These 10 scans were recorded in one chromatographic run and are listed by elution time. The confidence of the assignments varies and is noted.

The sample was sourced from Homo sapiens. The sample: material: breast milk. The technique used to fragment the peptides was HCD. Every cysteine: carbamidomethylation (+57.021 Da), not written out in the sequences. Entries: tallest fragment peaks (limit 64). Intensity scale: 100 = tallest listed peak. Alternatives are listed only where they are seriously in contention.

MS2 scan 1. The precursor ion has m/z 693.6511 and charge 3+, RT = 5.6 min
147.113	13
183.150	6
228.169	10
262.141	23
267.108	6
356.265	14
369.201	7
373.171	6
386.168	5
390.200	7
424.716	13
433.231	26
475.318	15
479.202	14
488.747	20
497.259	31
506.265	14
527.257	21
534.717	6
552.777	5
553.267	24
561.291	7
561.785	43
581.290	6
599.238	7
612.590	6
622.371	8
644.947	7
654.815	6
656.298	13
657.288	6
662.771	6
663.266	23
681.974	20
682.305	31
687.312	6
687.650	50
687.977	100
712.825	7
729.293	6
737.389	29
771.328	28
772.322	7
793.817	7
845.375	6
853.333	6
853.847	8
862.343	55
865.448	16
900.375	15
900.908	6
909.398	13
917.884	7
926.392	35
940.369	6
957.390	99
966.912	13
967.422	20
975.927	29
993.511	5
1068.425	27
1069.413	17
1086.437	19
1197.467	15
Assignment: KVKHEDQQQ[Deamidated]GEDEHQDK
Reliability: 99%
Ion assignments: {"147.113": "y1", "228.169": "b2", "262.141": "y2", "267.108": "internal HE", "356.265": "b3", "369.201": "b6^2", "373.171": "y3-NH3", "386.168": "y6^2", "390.200": "y3", "424.716": "b7-NH3^2", "433.231": "b7^2", "475.318": "b4-H2O", "479.202": "y8^2", "488.747": "b8-NH3^2", "497.259": "b8^2", "527.257": "y4", "534.717": "y9-H2O^2", "552.777": "b9-H2O^2", "553.267": "b9-NH3^2", "561.785": "b9^2", "581.290": "b10-H2O^2", "599.238": "y10-NH3^2", "622.371": "b5", "654.815": "b11^2", "656.298": "y5", "662.771": "y11-H2O^2", "663.266": "y11-NH3^2", "687.650": "precursor-H2O^3", "687.977": "precursor-NH3^3", "729.293": "y12^2", "737.389": "b6", "771.328": "y6", "793.817": "y13^2", "845.375": "b14^2", "853.333": "y14-H2O^2", "862.343": "y14^2", "865.448": "b7", "900.375": "y7", "900.908": "b15-NH3^2", "909.398": "b15^2", "917.884": "y15-NH3^2", "926.392": "y15^2", "940.369": "y8-NH3", "957.390": "y8", "966.912": "b16^2", "967.422": "y16-NH3^2", "975.927": "y16^2", "993.511": "b8", "1068.425": "y9-H2O", "1069.413": "y9-NH3", "1086.437": "y9", "1197.467": "y10-NH3"}

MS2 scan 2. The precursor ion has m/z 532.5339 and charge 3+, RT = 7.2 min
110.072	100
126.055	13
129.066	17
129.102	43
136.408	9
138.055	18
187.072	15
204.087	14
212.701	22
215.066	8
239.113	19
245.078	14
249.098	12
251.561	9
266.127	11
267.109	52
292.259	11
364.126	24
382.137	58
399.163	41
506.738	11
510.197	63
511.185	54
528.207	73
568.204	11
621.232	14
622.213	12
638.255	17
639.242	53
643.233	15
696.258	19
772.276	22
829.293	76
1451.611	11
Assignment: HEDQ[Deamidated]QQGEDEHQD
Reliability: 50%
Other candidates: HEDQQ[Deamidated]QGEDEHQD [35%]; HEDQQQ[Deamidated]GEDEHQD [10%]
The doubt is over which residue is modified.
Ion assignments for the leading candidate: {"110.072": "immonium H", "187.072": "internal GE", "239.113": "a2", "245.078": "y2-NH3", "249.098": "b2-H2O", "266.127": "internal HQ", "267.109": "b2", "364.126": "b3-H2O", "382.137": "b3", "399.163": "y3", "510.197": "y4-H2O", "528.207": "y4", "621.232": "b5-H2O", "622.213": "b5-NH3", "639.242": "b5", "643.233": "y5", "772.276": "y6", "829.293": "y7"}

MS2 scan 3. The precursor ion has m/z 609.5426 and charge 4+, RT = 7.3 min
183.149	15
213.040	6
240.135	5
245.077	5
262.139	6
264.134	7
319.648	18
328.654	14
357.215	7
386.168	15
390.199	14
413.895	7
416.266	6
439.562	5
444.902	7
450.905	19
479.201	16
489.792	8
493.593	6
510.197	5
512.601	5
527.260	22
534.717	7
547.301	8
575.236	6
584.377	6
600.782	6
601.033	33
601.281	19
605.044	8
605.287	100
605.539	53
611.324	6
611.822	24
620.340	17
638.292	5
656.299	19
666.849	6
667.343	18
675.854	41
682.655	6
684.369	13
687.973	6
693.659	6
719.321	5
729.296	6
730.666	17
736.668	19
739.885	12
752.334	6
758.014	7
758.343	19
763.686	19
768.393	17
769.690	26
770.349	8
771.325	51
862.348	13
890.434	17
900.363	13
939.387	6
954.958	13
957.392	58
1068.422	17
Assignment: KVEKVKHEDQ[Deamidated]QQGEDEHQDK
Reliability: 70%
Other candidates: KVEKVKHEDQQ[Deamidated]QGEDEHQDK [25%]
The doubt is over which residue is modified.
Ion assignments for the leading candidate: {"245.077": "internal ED", "262.139": "y2", "264.134": "y4^2", "319.648": "y5-H2O^2", "328.654": "y5^2", "357.215": "b3", "386.168": "y6^2", "390.199": "y3", "416.266": "b7-H2O^2", "450.905": "b11^3", "479.201": "y8^2", "489.792": "b8^2", "493.593": "b12^3", "510.197": "internal DEHQ", "512.601": "b13^3", "527.260": "y4", "534.717": "y9-NH3^2", "547.301": "b9^2", "575.236": "y14^3", "584.377": "b5", "605.044": "precursor-H2O^4", "605.287": "precursor-NH3^4", "605.539": "precursor-NH3^4 isotope", "611.822": "b10^2", "638.292": "y5-H2O", "656.299": "y5", "666.849": "b11-H2O^2", "667.343": "b11-NH3^2", "675.854": "b11^2", "682.655": "b17^3", "693.659": "y17^3", "729.296": "y12^2", "736.668": "y18^3", "739.885": "b12^2", "763.686": "b19^3", "768.393": "b13^2", "769.690": "y19^3", "771.325": "y6", "862.348": "y14^2", "890.434": "b15^2", "900.363": "y7", "939.387": "y8-H2O", "954.958": "b16^2", "957.392": "y8", "1068.422": "y9-NH3"}

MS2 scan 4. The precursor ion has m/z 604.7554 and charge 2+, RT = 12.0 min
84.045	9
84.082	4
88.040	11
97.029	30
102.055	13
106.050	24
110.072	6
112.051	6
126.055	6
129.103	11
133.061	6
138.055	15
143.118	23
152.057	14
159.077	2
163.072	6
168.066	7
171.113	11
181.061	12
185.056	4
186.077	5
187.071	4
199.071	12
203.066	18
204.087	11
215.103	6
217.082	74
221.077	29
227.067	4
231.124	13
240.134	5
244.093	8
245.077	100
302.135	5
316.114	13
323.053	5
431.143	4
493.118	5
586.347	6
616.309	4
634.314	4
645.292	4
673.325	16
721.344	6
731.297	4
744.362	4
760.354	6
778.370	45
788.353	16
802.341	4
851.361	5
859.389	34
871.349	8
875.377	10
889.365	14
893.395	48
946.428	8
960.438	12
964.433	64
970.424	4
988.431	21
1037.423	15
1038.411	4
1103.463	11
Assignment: DQ[Deamidated]ADGSRASVDS
Reliability: 99%
Ion assignments: {"88.040": "a1", "106.050": "y1", "159.077": "internal AS", "187.071": "internal AD", "203.066": "y2-H2O", "215.103": "internal VD", "217.082": "a2", "221.077": "y2", "227.067": "b2-H2O", "244.093": "internal ADG", "245.077": "b2", "302.135": "y3-H2O", "316.114": "b3", "431.143": "b4", "616.309": "y6-H2O", "634.314": "y6", "721.344": "y7", "731.297": "b7", "760.354": "y8-H2O", "778.370": "y8", "802.341": "b8", "871.349": "b9-H2O", "875.377": "y9-H2O", "889.365": "b9", "893.395": "y9", "946.428": "y10-H2O", "960.438": "a10", "964.433": "y10", "970.424": "b10-H2O", "988.431": "b10", "1103.463": "b11"}

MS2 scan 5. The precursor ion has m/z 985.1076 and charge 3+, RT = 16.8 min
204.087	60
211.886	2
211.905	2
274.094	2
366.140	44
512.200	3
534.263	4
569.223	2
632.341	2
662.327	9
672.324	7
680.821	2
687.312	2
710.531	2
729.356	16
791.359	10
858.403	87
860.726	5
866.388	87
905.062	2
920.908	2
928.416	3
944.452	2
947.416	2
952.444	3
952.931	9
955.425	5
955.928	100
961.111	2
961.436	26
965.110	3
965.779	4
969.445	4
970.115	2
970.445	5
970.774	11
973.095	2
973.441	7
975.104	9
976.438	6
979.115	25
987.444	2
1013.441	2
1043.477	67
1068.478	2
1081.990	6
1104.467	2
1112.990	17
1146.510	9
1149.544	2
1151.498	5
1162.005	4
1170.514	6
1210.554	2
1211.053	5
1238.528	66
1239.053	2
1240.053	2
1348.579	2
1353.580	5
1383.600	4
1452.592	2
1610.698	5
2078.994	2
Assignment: AVADTRDQADGSRASVDSGSSEEQGGSSRA
Reliability: 90%
Ion assignments: {"534.263": "y6", "662.327": "y7", "672.324": "b13^2", "729.356": "b7", "791.359": "y8", "858.403": "b17^2", "928.416": "y28^3", "947.416": "y20-NH3^2", "955.928": "y20^2", "961.436": "y29^3", "979.115": "precursor-H2O^3", "1013.441": "y21^2", "1043.477": "b10", "1081.990": "b22^2", "1104.467": "y23-NH3^2", "1112.990": "y23^2", "1146.510": "b23^2", "1151.498": "y12", "1162.005": "y24-NH3^2", "1170.514": "y24^2", "1210.554": "b24^2", "1211.053": "b24^2 isotope", "1238.528": "y13", "1239.053": "b25^2", "1240.053": "y25-NH3^2", "1383.600": "y28-NH3^2", "1610.698": "y17"}

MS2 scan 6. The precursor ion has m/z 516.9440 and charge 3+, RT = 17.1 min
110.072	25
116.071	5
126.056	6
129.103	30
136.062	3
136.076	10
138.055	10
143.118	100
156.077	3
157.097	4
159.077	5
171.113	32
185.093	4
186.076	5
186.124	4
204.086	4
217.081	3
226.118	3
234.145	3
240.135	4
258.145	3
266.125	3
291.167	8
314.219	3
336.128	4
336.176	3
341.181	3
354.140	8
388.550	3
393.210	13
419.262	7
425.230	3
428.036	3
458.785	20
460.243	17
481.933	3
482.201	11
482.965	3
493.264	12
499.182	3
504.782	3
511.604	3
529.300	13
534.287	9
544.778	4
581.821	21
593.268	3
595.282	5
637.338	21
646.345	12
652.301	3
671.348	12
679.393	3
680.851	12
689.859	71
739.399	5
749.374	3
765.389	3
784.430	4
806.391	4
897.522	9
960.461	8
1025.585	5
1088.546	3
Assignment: AVSEHQLLHDKGKS
Reliability: 99%
Ion assignments: {"110.072": "immonium H", "143.118": "a2", "171.113": "b2", "186.124": "internal KG", "217.081": "internal SE", "234.145": "y2", "240.135": "b3-H2O", "258.145": "b3", "266.125": "internal HQ", "291.167": "y3", "314.219": "internal KGK", "336.128": "internal SEH-H2O", "336.176": "y6^2", "354.140": "internal SEH", "419.262": "y4", "460.243": "y12^3", "482.201": "internal SEHQ", "493.264": "y13^3", "504.782": "y9-NH3^2", "534.287": "y5", "581.821": "y10^2", "637.338": "y11-H2O^2", "646.345": "y11^2", "652.301": "b6", "671.348": "y6", "680.851": "y12-H2O^2", "689.859": "y12^2", "739.399": "y13^2", "765.389": "b7", "784.430": "y7", "897.522": "y8", "1025.585": "y9"}

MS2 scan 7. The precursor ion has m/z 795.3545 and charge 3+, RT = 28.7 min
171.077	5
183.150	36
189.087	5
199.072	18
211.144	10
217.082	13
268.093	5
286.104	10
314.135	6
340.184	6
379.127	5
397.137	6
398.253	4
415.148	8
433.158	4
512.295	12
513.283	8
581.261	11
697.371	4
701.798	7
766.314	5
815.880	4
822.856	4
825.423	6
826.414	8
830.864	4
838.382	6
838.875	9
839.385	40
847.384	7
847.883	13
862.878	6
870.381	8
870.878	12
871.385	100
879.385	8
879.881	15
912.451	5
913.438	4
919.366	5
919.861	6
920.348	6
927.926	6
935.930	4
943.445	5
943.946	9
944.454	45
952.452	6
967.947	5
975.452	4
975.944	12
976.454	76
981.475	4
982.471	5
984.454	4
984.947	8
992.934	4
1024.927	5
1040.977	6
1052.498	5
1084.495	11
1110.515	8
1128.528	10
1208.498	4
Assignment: ESSEPIPLESREEYM[Oxidation]NGMNR
Reliability: 65%
Other candidates: ESSEPIPLESREEYMNGM[Oxidation]NR [25%]
The doubt is over which residue is modified.
Ion assignments for the leading candidate: {"183.150": "internal PI-CO", "189.087": "a2", "199.072": "b2-H2O", "211.144": "internal PI", "217.082": "b2", "286.104": "b3-H2O", "314.135": "internal SEP", "415.148": "b4-H2O", "433.158": "b4", "701.798": "y11^2", "766.314": "y12^2", "822.856": "y13^2", "839.385": "y14-CH4SO^2", "862.878": "y14-NH3^2", "871.385": "y14^2", "927.926": "y15^2", "944.454": "y16-CH4SO^2", "967.947": "y16-NH3^2", "976.454": "y16^2", "982.471": "b9", "1040.977": "y17^2", "1052.498": "y18-CH4SO^2", "1084.495": "y18^2"}

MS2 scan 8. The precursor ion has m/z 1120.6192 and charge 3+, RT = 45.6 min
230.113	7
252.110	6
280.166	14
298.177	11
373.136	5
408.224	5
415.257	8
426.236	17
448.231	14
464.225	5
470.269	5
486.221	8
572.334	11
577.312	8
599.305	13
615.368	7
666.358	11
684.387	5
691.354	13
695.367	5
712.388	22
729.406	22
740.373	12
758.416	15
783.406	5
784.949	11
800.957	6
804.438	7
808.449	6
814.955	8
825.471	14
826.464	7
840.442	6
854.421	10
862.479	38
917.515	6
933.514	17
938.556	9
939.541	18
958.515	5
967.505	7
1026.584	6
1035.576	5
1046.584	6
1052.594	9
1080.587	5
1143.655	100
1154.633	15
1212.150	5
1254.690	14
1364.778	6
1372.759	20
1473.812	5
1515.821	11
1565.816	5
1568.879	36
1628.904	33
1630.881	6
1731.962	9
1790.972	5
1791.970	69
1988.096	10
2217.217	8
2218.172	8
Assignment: LLN[Deamidated]QELLLNPTHQIYPVTQPLAPVHNPISV
Reliability: 60%
Other candidates: LLNQ[Deamidated]ELLLNPTHQIYPVTQPLAPVHNPISV [40%]
The doubt is over which residue is modified.
Ion assignments for the leading candidate: {"230.113": "internal TQ", "252.110": "internal HN", "280.166": "internal PVT-H2O", "298.177": "internal PVT", "373.136": "internal N[Deamidated]QE", "415.257": "y4", "426.236": "internal LNPT", "448.231": "internal PVHN", "464.225": "internal PTHQ", "470.269": "b4", "486.221": "internal LN[Deamidated]QE", "572.334": "y11^2", "577.312": "internal PTHQI", "599.305": "b5", "666.358": "y6", "695.367": "b6-NH3", "712.388": "b6", "740.373": "internal PTHQIY", "758.416": "b13^2", "784.949": "y15^2", "808.449": "b7-NH3", "814.955": "b14^2", "825.471": "b7", "862.479": "y8", "933.514": "y9", "938.556": "b8", "1035.576": "b9-NH3", "1052.594": "b9", "1143.655": "y11", "1154.633": "y21^2", "1254.690": "y12-NH3", "1372.759": "y13", "1515.821": "b13", "1568.879": "y15", "1628.904": "b14", "1731.962": "y16", "1791.970": "b15", "1988.096": "b17", "2217.217": "b19"}

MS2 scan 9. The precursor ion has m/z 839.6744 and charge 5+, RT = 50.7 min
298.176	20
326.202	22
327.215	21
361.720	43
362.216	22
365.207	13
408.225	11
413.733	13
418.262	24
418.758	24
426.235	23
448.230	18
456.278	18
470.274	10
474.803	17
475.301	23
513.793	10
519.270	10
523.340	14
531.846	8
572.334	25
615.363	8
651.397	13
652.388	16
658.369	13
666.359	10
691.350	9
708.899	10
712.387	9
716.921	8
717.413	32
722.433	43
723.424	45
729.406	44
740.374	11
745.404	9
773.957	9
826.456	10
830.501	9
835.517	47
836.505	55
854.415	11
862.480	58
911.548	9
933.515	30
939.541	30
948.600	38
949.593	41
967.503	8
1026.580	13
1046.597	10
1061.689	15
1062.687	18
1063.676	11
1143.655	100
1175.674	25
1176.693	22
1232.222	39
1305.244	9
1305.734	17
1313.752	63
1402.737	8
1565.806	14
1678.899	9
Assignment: RAVPVQALLLN[Deamidated]QELLLNPTHQIYPVTQPLAPVHNPISV
Reliability: 50%
Other candidates: RAVPVQALLLNQ[Deamidated]ELLLNPTHQIYPVTQPLAPVHNPISV [30%]; RAVPVQALLLNQELLLN[Deamidated]PTHQIYPVTQPLAPVHNPISV [10%]
The doubt is over which residue is modified.
Ion assignments for the leading candidate: {"298.176": "internal PVT", "326.202": "b6^2", "327.215": "b3", "361.720": "b7^2", "418.262": "b8^2", "426.235": "internal LNPT", "448.230": "internal PVHN", "474.803": "b9^2", "523.340": "b5", "572.334": "y11^2", "615.363": "internal PLAPVH", "651.397": "b6", "658.369": "internal PVHNPI", "666.359": "y6", "708.899": "b13-NH3^2", "717.413": "b13^2", "722.433": "b7", "740.374": "internal PTHQIY", "773.957": "b14^2", "830.501": "b15^2", "835.517": "b8", "862.480": "y8", "933.515": "y9", "948.600": "b9", "1046.597": "y10", "1061.689": "b10", "1062.687": "b10 isotope", "1143.655": "y11", "1175.674": "b21^2", "1232.222": "b22^2", "1305.244": "b23-NH3^2", "1313.752": "b23^2"}

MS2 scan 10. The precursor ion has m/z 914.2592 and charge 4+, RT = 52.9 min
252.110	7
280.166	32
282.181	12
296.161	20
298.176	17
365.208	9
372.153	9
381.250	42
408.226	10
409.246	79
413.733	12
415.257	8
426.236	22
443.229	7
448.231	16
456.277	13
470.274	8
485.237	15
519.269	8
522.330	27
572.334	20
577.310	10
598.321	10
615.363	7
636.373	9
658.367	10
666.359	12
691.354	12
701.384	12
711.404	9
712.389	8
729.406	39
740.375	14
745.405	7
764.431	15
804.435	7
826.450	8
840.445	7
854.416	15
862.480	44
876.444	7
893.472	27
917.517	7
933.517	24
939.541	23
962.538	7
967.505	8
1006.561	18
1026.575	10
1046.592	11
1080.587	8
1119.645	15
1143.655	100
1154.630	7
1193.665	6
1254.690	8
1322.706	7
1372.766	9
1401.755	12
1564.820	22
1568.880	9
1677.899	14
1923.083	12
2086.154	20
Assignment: [Gln->pyro-Glu]-QALLLNQELLLNPTHQIYPVTQPLAPVHNPISV
Reliability: 99%
Ion assignments: {"252.110": "internal HN", "280.166": "internal PVT-H2O", "282.181": "internal PLA", "296.161": "b3", "298.176": "internal PVT", "372.153": "internal NQE", "381.250": "a4", "409.246": "b4", "415.257": "y4", "426.236": "internal LNPT", "448.231": "internal PVHN", "485.237": "internal LNQE", "522.330": "b5", "572.334": "y11^2", "577.310": "internal PTHQI", "615.363": "internal PLAPVH", "636.373": "b6", "658.367": "internal PVHNPI", "666.359": "y6", "740.375": "internal PTHQIY", "764.431": "b7", "862.480": "y8", "876.444": "b8-NH3", "893.472": "b8", "933.517": "y9", "1006.561": "b9", "1080.587": "b29^3", "1119.645": "b10", "1143.655": "y11", "1154.630": "y21^2", "1254.690": "y12-NH3", "1372.766": "y13", "1568.880": "y15", "1923.083": "b17", "2086.154": "b18"}